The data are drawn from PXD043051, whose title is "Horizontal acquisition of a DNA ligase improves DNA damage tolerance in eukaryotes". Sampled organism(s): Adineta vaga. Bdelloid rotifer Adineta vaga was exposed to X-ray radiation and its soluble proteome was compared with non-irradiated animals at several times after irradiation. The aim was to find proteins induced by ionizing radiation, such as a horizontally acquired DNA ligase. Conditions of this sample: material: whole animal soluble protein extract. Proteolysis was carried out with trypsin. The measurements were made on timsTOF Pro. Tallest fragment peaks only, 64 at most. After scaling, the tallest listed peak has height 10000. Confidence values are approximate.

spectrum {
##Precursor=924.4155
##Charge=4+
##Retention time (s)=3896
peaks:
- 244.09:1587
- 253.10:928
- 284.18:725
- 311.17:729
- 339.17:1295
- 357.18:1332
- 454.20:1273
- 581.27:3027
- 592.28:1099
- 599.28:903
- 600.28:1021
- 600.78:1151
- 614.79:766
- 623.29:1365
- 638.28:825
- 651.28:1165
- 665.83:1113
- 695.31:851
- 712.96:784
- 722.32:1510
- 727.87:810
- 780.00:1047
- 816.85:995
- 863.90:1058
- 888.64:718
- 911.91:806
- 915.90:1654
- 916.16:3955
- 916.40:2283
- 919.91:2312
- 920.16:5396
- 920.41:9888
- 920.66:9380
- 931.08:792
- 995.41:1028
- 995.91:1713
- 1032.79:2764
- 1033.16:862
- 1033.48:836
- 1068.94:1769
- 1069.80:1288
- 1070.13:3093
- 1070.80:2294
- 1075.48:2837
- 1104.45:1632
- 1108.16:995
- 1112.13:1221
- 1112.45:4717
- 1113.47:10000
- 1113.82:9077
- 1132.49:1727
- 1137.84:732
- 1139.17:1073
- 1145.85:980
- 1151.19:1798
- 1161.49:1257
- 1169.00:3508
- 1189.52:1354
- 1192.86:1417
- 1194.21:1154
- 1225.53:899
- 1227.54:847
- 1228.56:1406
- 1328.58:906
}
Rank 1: ENLNQGFTHGFLLSFDNEQDRDTYMAHDDHK
ID confidence: 90%
Runners-up: none
PTMs: none
Formula: C159H228N46O55S
Theoretical neutral mass: 3693.6179 Da
Bond coverage: 13 of 30
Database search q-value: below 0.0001
Marked peaks: y2 284.18, y5 651.28, y6 722.32, y16^2 995.41, y17^2 1068.94, y17^3 712.96, y18^2 1112.45, y19^2 1169.00, y20^2 1225.53, y23^3 931.08, y26^3 1032.79, y27^3 1075.48, y29^3 1151.19, b2 244.09, b3 357.18, b5 599.28, b11^2 623.29, b29^3 1137.84, b3-18 339.17, b4-17 454.20, b5-18 581.27, b6-18 638.28, b11-18 1227.54, b13-17^2 727.87, precursor-18^4 919.91, precursor-17^4 920.16, int. HD 253.10, precursor-17^4 iso1 920.41, precursor-17^4 iso2 920.66, y16^2 iso1 995.91